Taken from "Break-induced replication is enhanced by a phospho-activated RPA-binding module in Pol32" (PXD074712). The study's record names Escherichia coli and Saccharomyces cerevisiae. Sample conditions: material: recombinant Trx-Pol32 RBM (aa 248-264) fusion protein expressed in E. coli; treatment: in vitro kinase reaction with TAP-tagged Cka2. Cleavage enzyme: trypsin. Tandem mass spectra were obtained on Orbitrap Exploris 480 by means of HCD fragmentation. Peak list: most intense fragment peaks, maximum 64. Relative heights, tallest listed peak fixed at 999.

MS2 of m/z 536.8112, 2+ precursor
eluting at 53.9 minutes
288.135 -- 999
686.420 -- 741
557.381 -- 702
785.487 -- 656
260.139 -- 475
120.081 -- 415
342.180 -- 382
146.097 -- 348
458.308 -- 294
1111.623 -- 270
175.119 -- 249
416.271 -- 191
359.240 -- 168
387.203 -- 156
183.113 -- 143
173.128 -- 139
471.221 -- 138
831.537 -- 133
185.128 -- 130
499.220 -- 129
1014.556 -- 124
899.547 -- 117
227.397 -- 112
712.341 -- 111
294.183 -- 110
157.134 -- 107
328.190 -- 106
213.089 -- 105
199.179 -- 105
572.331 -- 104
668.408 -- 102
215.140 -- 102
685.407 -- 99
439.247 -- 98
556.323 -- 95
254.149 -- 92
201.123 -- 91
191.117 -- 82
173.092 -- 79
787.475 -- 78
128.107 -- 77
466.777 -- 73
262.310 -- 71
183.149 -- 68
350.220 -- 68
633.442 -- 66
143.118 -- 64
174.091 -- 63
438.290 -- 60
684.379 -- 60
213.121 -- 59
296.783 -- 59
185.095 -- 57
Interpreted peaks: 120.08 (F immonium) | 146.10 (a1) | 157.13 (internal AI-CO) | 174.09 (b1) | 175.12 (y1) | 185.13 (internal AI) | 260.14 (a2) | 288.14 (b2) | 328.19 (internal VEV) | 359.24 (y3) | 387.20 (b3) | 458.31 (y4) | 499.22 (b4-NH3) | 557.38 (y5) | 668.41 (y6-H2O) | 686.42 (y6) | 785.49 (y7)
Candidate peptides: {"(+26.02)-FNVEVVAIR": "90%"}
Theoretical neutral mass: 1071.6077 Da
Error: +0.2 ppm
Explained intensity: 60%
Bonds covered: 7 of 8
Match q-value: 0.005
Observed mass: 1071.608 Da